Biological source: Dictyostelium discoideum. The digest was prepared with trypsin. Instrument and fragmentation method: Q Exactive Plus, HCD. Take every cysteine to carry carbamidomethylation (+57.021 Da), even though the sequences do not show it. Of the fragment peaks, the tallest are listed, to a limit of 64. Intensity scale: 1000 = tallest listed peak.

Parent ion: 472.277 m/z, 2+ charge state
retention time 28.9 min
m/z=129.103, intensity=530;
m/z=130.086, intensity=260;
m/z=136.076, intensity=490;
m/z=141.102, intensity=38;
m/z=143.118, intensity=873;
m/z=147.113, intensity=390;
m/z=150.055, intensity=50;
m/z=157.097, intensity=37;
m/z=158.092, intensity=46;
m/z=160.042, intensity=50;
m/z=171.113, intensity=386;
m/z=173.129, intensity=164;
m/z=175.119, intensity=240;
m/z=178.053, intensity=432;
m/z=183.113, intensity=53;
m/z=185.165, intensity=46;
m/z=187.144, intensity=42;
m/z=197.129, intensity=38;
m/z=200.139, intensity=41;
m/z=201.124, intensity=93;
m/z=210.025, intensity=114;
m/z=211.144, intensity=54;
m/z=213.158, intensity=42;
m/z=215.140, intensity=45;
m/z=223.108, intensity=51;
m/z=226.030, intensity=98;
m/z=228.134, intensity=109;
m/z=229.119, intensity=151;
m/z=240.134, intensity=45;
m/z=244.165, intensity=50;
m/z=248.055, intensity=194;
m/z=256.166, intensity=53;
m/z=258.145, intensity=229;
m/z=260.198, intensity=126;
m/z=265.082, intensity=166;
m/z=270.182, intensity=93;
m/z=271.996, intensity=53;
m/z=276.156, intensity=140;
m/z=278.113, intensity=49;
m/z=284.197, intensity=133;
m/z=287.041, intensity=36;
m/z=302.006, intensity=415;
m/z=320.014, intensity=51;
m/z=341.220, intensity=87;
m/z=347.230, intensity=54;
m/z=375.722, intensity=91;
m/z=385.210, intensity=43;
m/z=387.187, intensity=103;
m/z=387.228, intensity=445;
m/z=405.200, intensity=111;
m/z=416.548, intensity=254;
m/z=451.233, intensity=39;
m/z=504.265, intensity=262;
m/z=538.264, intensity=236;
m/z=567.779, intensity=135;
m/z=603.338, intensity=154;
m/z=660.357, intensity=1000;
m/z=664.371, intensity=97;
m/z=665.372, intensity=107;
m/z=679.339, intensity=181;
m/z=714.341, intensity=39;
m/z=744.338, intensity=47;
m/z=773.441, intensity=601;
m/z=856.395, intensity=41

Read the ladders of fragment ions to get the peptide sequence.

A precursor at m/z 472.277 with charge 2+ means a neutral mass of 942.539 Da.

The y series goes from the C-terminus, and its starting value is water plus a proton (19.018):
y1 147.113: +128.095 = K
y2 276.156: +129.043 = E
y3 405.200: +129.044 = E
y4 504.265: +99.065 = V
y5 603.338: +99.073 = V
y6 660.357: +57.019 = G
y7 773.441: +113.084 = L/I
Step from the last y ion to MH+: 170.11 = a gap that fits A + V, or G + L/I (order open)

b ladder (N-terminus first), start = proton (1.007):
b2 171.113: +170.106 = a gap that fits A + V, or G + L/I (order open)
b3 284.197: +113.084 = L/I
b4 341.220: +57.023 = G

Reading, N- to C-terminus: [170.106]LGVVEEK (unresolved stretches are given as masses). L stands for leucine or isoleucine, which have the same mass.

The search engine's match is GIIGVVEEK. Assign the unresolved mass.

170.106 Da is GI, whose residues add up to 170.106.
Calculated mass 942.539 Da; observed 942.539 Da.

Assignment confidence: 99%
Ions assigned: 129.103 y(1)-18, 130.086 y(1)-17, 143.118 a(2), 147.113 y(1), 157.097 internal-GV, 171.113 b(2), 201.124 internal-VE-28, 229.119 internal-VE, 256.166 internal-GVV, 258.145 y(2)-18, 270.182 internal-IGV, 276.156 y(2), 284.197 b(3), 341.220 b(4), 385.210 internal-GVVE, 387.187 y(3)-18, 387.228 y(7)^2+, 405.200 y(3), 504.265 y(4), 603.338 y(5), 660.357 y(6), 773.441 y(7)